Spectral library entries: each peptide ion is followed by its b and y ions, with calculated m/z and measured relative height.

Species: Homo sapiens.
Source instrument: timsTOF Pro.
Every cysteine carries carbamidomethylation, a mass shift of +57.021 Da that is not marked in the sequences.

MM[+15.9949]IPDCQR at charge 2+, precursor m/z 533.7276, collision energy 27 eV
279.08	783 (b2)
392.17	537 (b3)
463.21	339 (y3)
578.24	264 (y4)
675.29	1000 (y5)
788.37	143 (y6)
935.41	410 (y7)

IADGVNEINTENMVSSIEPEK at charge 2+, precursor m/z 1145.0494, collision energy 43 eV
373.21	1000 (y3)
502.25	835 (y4)
570.29	506 (b6)
699.33	418 (b7)
789.40	559 (y7)
812.41	335 (b8)
1156.55	376 (b11)

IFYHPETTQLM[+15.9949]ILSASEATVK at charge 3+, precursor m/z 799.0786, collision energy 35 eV
347.23	241 (y3)
394.19	426 (b6^2)
453.25	320 (y9^2)
495.24	399 (b8^2)
509.79	34 (y10^2)
547.31	79 (y5)
559.27	440 (b9^2)
561.28	392 (b4)
615.81	268 (b10^2)
634.34	392 (y6)
639.85	127 (y12^2)
689.33	223 (b11^2)
705.38	660 (y7)
745.87	653 (b12^2)
787.38	213 (b6)
792.41	983 (y8)
802.41	175 (b13^2)
845.93	591 (b14^2)
888.43	330 (b7)
905.49	1000 (y9)
989.47	247 (b8)
989.48	505 (b17^2)
1018.58	337 (y10)
1117.53	155 (b9)
1165.61	296 (y11)
1230.62	282 (b10)
1377.65	158 (b11)

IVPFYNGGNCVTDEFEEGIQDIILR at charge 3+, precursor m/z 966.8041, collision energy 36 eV
401.29	1000 (y3)
457.28	301 (b4)
514.37	602 (y4)
629.40	261 (y5)
666.86	318 (y11^2)
757.46	528 (y6)
788.90	790 (y13^2)
791.41	540 (b7)
870.54	301 (y7)
927.56	381 (y8)
962.47	483 (b9)
1056.60	318 (y9)
1185.65	415 (y10)

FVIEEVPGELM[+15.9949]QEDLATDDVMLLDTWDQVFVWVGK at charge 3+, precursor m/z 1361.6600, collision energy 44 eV
303.20	632 (y3)
489.27	254 (b4)
489.28	1000 (y4)
588.35	331 (y5)
618.31	268 (b5)
717.38	184 (b6)
735.42	338 (y6)
853.45	331 (y14^2)
1000.50	257 (b9)
1077.57	254 (y9)
1263.65	143 (y10)
1479.73	88 (y12)

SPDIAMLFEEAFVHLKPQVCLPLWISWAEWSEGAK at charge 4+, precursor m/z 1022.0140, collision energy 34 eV
491.25	770 (y5)
615.28	1000 (b6)
632.30	747 (y11^2)
728.36	908 (b7)
806.37	920 (y7)
877.41	379 (y8)
1150.52	816 (y10)
1263.60	644 (y11)

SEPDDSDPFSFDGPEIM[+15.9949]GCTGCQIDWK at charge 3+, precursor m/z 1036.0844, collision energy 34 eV
333.19	836 (y2)
448.22	704 (y3)
504.23	1000 (y8^2)
544.19	328 (b5)
561.30	625 (y4)
584.25	683 (y9^2)
612.76	667 (y10^2)
631.22	508 (b6)
686.28	778 (y11^2)
689.36	466 (y5)
742.82	407 (y12^2)
746.25	360 (b7)
807.34	217 (y13^2)
843.30	360 (b8)
849.39	286 (y6)
855.87	720 (y14^2)
884.38	598 (y15^2)
906.41	672 (y7)
941.89	423 (y16^2)
990.37	265 (b9)
1007.46	159 (y8)
1015.43	339 (y17^2)
1058.94	428 (y18^2)
1077.40	418 (b10)
1167.49	423 (y9)
1181.00	286 (y20^2)
1224.47	434 (b11)
1224.51	317 (y10)
1238.52	392 (y21^2)
1339.50	238 (b12)
1371.55	238 (y11)
1396.52	323 (b13)
1622.61	138 (b15)

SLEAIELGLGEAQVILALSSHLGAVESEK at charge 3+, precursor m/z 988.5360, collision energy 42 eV
401.20	223 (b4)
492.23	592 (y4)
643.33	433 (b6)
756.41	503 (b7)
813.44	191 (b8)
832.44	57 (y8)
926.51	542 (y18^2)
983.54	376 (b10)
1104.60	1000 (y22^2)
1161.14	624 (y23^2)

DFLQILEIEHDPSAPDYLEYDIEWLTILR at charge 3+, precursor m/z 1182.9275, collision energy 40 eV
288.20	548 (y2)
401.29	476 (y3)
502.33	374 (y4)
615.42	771 (y5)
617.33	904 (b5)
730.41	621 (b6)
782.42	536 (y12^2)
801.50	1000 (y6)
859.46	151 (b7)
930.54	554 (y7)
970.00	343 (y15^2)
972.54	60 (b8)
992.47	506 (b17^2)
1043.62	223 (y8)
1049.01	572 (b18^2)
1113.53	560 (b19^2)
1238.64	307 (b10)

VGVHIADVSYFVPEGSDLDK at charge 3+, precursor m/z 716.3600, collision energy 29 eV
393.22	574 (b4)
430.70	1000 (y8^2)
439.74	716 (b9^2)
480.24	584 (y9^2)
506.31	300 (b5)
521.27	396 (b10^2)
577.28	56 (y5)
594.81	695 (b11^2)
634.30	249 (y6)
635.30	437 (y11^2)
644.34	625 (b12^2)
692.37	325 (b7)
763.35	320 (y7)
791.44	284 (b8)
860.40	777 (y8)
878.47	792 (b9)
959.47	365 (y9)
1024.50	234 (y19^2)
1041.54	365 (b10)
1106.54	56 (y10)
1188.60	264 (b11)
1287.67	274 (b12)

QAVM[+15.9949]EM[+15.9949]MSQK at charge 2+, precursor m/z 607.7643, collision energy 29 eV
362.20	906 (y3)
493.24	368 (y4)
640.28	1000 (y5)
769.32	415 (y6)
916.36	198 (y7)

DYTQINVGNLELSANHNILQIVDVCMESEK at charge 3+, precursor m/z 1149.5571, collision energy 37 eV
508.20	490 (b4)
621.29	1000 (b5)
623.27	521 (y5)
725.85	979 (y12^2)
735.33	816 (b6)
834.40	428 (b7)
1119.56	235 (b20^2)
1225.64	888 (b22^2)
1307.14	521 (y23^2)
1337.61	306 (y11)
1534.26	888 (y27^2)

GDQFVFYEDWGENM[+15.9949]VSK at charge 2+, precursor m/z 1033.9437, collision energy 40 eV
234.14	616 (y2)
301.11	1000 (b3)
333.21	563 (y3)
448.18	682 (b4)
480.25	152 (y4)
547.25	609 (b5)
594.29	358 (y5)
694.32	775 (b6)
723.33	424 (y6)
780.36	424 (y7)
857.38	689 (b7)
966.43	742 (y8)
986.43	60 (b8)
1081.46	344 (y9)
1101.45	556 (b9)
1210.50	324 (y10)
1287.53	238 (b10)
1373.57	292 (y11)
1520.64	450 (y12)